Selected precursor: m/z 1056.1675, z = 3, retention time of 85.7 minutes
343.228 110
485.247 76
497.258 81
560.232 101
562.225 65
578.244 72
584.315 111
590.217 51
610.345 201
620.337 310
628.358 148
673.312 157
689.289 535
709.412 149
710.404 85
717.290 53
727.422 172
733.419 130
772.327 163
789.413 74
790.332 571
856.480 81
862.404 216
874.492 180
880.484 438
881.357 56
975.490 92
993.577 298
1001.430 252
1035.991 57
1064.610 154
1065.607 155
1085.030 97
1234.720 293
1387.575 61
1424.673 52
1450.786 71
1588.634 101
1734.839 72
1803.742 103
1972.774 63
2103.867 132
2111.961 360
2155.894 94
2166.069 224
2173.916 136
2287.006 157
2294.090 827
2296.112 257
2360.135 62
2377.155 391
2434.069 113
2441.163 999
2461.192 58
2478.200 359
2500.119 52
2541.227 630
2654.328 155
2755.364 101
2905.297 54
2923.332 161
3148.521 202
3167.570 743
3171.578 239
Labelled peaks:
y3 +VPK: 343.23
y5 +YN: 620.34
y6 +I: 733.42
y7 +F: 880.48
y8 +I: 993.58
y9 +A: 1064.61
y11 +GL: 1234.72
y13 +SE: 1450.79
y20: 2166.07
y22 +PN: 2377.16
y23 +T: 2478.20
b6: 590.22
b7 +V: 689.29
b8 +T: 790.33
b10 +PN: 1001.43
b14: 1387.58
b16 +NS: 1588.63
b18 +QS: 1803.74
b22: 2173.92
b23 +I: 2287.01
b24 +F: 2434.07
b28: 2923.33
y22-NH3: 2360.14
y23-NH3: 2461.19
b8-H2O: 772.33
b20-NH3: 1972.77
b22-H2O: 2155.89
b28-H2O: 2905.30
a6: 562.23
y9 M+1: 1065.61
Peptide: QGMGSEVTPNPDSSNSQSEGLAIFIYNVPK
ID confidence: firm, 99%
PTMs: none
Calculated mass: 3165.4925 Da
Precursor mass error: -3.7 ppm
Explained intensity: 45%
Bonds covered: 16 of 29
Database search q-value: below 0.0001
Protein: Complement component 5 (c5, A0A8C9XJE4)
Protein positions: 407-436
Precursor neutral mass: 3165.481 Da
Order not shown by the fragments: Q1-E6, P9-N10, P11-S14, N15-S16, G20-L21, Y26-N27, P29-K30

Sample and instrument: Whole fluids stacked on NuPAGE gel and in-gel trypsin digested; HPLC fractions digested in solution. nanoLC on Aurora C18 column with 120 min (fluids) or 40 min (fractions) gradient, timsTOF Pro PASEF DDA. Enzymatic digestion was performed using trypsin. Instrument of acquisition: timsTOF Pro.